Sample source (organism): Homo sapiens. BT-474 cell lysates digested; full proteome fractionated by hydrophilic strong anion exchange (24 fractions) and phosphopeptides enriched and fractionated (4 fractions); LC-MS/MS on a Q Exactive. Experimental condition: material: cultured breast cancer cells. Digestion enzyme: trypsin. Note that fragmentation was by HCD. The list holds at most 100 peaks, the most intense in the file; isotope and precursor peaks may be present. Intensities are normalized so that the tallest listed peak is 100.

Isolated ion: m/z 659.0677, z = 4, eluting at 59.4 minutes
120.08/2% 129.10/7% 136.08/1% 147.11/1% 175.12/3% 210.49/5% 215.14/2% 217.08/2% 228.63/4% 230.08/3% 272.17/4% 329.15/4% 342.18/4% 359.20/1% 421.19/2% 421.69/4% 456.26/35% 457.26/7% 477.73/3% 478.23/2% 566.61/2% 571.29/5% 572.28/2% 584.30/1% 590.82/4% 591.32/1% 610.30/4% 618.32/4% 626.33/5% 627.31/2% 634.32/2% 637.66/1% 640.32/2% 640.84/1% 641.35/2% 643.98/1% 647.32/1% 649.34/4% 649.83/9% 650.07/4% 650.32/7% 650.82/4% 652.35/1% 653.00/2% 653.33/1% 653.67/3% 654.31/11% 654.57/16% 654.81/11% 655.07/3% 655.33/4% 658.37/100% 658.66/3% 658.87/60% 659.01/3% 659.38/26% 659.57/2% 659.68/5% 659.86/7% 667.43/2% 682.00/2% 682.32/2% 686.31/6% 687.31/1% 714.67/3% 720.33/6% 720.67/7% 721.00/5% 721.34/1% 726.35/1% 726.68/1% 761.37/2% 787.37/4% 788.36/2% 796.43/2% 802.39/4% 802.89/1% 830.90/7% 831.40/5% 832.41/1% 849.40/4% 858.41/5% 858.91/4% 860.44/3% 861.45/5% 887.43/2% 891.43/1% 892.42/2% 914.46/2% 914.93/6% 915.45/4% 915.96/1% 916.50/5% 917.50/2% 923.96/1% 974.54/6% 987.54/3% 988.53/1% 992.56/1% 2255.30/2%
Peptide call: QEKDKDDLGPDRFSTLTDDPSPR picked at isotope +1
How sure: 90%
Chemical formula: C110H174N32O43
Explained intensity: 30%
Backbone bonds with an ion: 9 of 22
Source protein: GTPase-activating protein and VPS9 domain-containing protein 1 (GAPVD1, Q14C86)
Residues: 999-1021
Taxon: Homo sapiens
Fragment matches: Imm-F 120.08; y(1) 175.12; TL internal 215.14; TD internal 217.08; y(4)²⁺ 228.63; y(2) 272.17; y(3)-NH3 342.18; y(3) 359.20; b(7)-H2O²⁺ 421.19; b(7)-NH3²⁺ 421.69; y(4) 456.26; y(4) 13C 457.26; b(8)-H2O²⁺ 477.73; b(8)-H2O²⁺ 13C 478.23; y(5) 571.29; prec-H2O⁴⁺ 654.31; prec-NH3⁴⁺ 654.57; prec-NH3⁴⁺ 13C 654.81; prec-NH3⁴⁺ 13C2 655.07; y(6) 686.31; b(19)³⁺ 726.35; b(19)³⁺ 13C 726.68; y(7) 787.37; y(14)²⁺ 802.39; y(14)²⁺ 13C 802.89; y(15)²⁺ 830.90; y(15)²⁺ 13C 831.40; b(15)-NH3²⁺ 858.41; b(15)-NH3²⁺ 13C 858.91; b(16)-H2O²⁺ 914.46; b(16)-NH3²⁺ 914.93